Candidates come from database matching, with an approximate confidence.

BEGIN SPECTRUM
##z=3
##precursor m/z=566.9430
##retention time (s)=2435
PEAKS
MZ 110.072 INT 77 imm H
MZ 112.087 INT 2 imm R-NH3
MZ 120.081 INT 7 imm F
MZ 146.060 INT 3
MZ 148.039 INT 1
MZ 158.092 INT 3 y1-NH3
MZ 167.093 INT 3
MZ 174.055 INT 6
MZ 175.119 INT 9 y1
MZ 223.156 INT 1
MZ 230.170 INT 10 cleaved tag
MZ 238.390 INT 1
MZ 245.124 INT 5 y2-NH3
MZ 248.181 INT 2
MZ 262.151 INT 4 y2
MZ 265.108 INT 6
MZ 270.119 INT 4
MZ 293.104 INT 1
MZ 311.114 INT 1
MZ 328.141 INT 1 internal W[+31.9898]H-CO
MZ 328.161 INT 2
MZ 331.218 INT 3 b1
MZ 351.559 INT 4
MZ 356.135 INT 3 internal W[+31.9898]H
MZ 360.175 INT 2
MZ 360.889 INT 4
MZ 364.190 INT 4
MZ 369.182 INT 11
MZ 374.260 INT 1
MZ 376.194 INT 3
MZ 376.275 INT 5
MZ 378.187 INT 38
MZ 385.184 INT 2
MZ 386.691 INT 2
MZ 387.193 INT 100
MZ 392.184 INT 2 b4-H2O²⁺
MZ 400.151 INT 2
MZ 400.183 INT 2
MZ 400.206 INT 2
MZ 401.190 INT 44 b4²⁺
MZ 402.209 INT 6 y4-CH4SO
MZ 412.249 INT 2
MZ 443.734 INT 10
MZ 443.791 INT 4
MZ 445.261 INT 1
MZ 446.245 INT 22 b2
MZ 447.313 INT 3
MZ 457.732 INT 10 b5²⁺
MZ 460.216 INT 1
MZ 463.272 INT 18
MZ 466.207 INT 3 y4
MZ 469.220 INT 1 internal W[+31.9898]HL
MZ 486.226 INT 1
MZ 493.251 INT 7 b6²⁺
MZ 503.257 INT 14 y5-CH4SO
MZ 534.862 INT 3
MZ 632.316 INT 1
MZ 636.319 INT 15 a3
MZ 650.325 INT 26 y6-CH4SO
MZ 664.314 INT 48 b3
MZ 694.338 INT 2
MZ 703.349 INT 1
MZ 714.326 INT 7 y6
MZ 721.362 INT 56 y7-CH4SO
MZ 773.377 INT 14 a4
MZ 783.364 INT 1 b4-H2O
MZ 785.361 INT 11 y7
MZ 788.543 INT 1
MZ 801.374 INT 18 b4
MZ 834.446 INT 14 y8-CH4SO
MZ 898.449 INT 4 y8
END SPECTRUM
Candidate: [+229.1629]-TDW[+31.9898]HLAFTGM[+15.9949]SR [probable]
Modified residues: a TMT 6/10/11-plex tag on the N-terminus, dioxidation on W3 and oxidation on M10; Chemical formula: C71[13C]4H112N19[15N]O23S; Matched intensity: 63%; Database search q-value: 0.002

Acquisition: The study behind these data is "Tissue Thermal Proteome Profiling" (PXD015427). Sample source (organism): Rattus norvegicus. Thermal proteome profiling is applied to tissues from animals dosed with the histone deacetylase inhibitor panobinostat, and to whole blood, to map proteome-wide thermal stability and organ-specific target and off-target engagement. Samples heated across a temperature range are multiplexed with TMT10 labels, so each run holds several temperature points. Heated tissue or blood lysates processed with modified SP3, trypsin digestion, TMT10 labelling; shotgun LC-MS/MS on Q Exactive and Orbitrap Fusion Lumos. For digestion, trypsin was used. The fragments were produced by HCD.